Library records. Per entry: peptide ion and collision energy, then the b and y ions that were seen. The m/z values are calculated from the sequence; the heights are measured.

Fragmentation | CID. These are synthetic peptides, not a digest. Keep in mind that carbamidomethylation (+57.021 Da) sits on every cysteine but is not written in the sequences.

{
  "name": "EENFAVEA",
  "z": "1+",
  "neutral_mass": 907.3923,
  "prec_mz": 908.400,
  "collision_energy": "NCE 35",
  "mass_to_charge": [373.135, 520.204, 536.271, 591.241, 650.314, 690.309, 819.352],
  "I": [50, 90, 40, 270, 50, 1000, 840],
  "ion": ["b3", "b4", "y5", "b5", "y6", "b6", "b7"]
}

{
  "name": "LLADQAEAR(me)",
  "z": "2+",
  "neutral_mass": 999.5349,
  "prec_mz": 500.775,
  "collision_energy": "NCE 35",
  "mass_to_charge": [189.135, 227.175, 260.172, 294.659, 298.213, 387.691, 389.214, 413.239, 444.233, 460.251, 541.298, 588.310, 612.335, 703.337, 741.378, 774.374, 812.415, 887.458],
  "I": [20, 300, 90, 10, 70, 90, 100, 90, 120, 150, 60, 120, 30, 230, 100, 1000, 20, 20],
  "ion": ["y1", "b2", "y2", "y5²⁺", "b3", "y7²⁺", "y3", "b4", "y8²⁺", "y4", "b5", "y5", "b6", "y6", "b7", "y7", "b8", "y8"]
}

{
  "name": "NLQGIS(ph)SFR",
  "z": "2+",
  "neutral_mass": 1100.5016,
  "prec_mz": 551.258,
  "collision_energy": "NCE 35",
  "mass_to_charge": [175.119, 228.134, 288.613, 322.187, 345.155, 356.193, 373.665, 409.219, 413.214, 437.695, 494.237, 526.298, 576.218, 689.302, 693.297, 746.323, 780.329, 874.382, 927.397],
  "I": [70, 270, 40, 100, 20, 380, 30, 130, 100, 660, 370, 360, 620, 100, 20, 1000, 20, 110, 30],
  "ion": ["y1", "b2", "y4²⁺", "y2", "y5²⁺", "b3", "y6²⁺", "y3", "b4", "y7²⁺", "y8²⁺", "b5", "y4", "y5", "b6", "y6", "b7", "y7", "b8"]
}

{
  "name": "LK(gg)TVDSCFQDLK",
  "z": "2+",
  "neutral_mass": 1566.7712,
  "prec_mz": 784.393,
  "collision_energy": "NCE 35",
  "mass_to_charge": [260.197, 356.229, 375.224, 379.706, 457.277, 503.282, 533.255, 556.345, 597.285, 606.782, 650.351, 654.798, 671.372, 711.340, 727.851, 758.404, 810.381, 897.413, 918.435, 1012.440, 1065.503, 1111.509, 1193.562, 1212.557, 1308.589, 1421.673],
  "I": [90, 330, 70, 10, 140, 50, 10, 140, 20, 10, 60, 90, 290, 30, 440, 110, 90, 390, 40, 340, 30, 310, 100, 1000, 150, 120],
  "ion": ["y2", "b2", "y3", "b6²⁺", "b3", "y4", "b8²⁺", "b4", "b9²⁺", "y10²⁺", "y5", "b10²⁺", "b5", "b11²⁺", "y11²⁺", "b6", "y6", "y7", "b7", "y8", "b8", "y9", "b9", "y10", "b10", "b11"]
}